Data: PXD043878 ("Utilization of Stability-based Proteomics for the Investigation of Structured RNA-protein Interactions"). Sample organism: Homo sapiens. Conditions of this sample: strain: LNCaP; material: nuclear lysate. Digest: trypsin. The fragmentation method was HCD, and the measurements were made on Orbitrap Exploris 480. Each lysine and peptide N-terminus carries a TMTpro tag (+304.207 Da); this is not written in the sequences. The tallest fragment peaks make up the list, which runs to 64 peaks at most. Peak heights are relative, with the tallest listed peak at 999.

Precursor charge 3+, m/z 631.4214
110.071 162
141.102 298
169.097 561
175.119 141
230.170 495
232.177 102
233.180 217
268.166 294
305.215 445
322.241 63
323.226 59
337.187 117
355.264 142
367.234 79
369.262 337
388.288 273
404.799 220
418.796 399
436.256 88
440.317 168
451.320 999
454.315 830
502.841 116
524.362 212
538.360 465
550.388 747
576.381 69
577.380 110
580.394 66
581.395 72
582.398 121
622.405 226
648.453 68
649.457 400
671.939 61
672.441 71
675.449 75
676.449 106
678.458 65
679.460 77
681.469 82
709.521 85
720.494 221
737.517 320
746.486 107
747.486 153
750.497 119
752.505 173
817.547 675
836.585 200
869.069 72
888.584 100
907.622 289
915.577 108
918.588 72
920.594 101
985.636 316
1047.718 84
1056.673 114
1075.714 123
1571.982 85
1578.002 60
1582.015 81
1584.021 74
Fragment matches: 451.320 y1; 454.315 b3(2+); 550.388 y2; 817.547 y5; 169.097 internal-AP; 538.360 b5(2+); 305.215 whole tag; 649.457 y3; 418.796 b2(2+); 369.262 b1(2+); 737.517 b1; 985.636 y7; 141.102 internal-AP-CO; 268.166 internal-VAP; 907.622 b3; 622.405 b7(2+); 720.494 y4; 836.585 b2; 1075.714 b5; 337.187 internal-APAP; 502.841 b4(2+); 1056.673 y8; 888.584 y6; 436.256 internal-PAPAV; 709.521 a1; 1047.718 a5; 367.234 internal-PAVV; 672.441 b8(2+) M+1; 671.939 b8(2+)
Shortlist:
#1 KVAPAPAVVK: high, 99%
Mods: only the fixed ones | Molecular formula: C70[13C]21H157N15[15N]6O20 | Calculated monoisotopic mass: 1891.2440 Da | Explained intensity: 67% | From protein: Large ribosomal subunit protein eL8 (RPL7A, P62424) | Protein's organism: Homo sapiens | Measured neutral mass: 1891.242 Da | Order taken from the database: none